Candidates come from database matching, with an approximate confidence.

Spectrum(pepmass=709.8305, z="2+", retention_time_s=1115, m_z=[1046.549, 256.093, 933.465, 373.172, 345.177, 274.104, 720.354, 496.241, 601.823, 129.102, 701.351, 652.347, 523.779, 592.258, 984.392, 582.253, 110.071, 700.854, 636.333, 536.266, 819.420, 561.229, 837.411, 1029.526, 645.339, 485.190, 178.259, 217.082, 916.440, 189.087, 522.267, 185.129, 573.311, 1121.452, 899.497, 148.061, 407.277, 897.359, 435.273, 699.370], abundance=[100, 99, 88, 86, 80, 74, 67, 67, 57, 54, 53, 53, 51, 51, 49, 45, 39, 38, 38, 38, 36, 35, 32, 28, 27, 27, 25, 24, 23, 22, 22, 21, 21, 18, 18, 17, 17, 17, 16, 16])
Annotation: 148.061: y1 +E, 582.253: y5, 897.359: y8 +GEE, 984.392: y9 +S, 1121.452: y10 +H, 561.229: y10++, 185.129: b2 +IA, 435.273: b4 +LH, 837.411: b8, 536.266: b10++ +PH, 407.277: a4, 256.093: internal-SGE-H2O, 274.104: internal-SGE, 110.071: immonium H
Potential peptides: {"IALHSGEEPHAEE": "high"}
Elemental formula: C60H91N17O23 | Precursor mass error: -0.7 ppm | Backbone bonds with an ion: 7 of 12 | Organism: Homo sapiens | Precursor neutral mass: 1417.646 Da

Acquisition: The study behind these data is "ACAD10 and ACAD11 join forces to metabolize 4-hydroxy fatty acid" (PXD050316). The specimen is from Homo sapiens. The digestion used Glu-C. The measurements used Orbitrap Fusion Lumos as the mass spectrometer and HCD for fragmentation.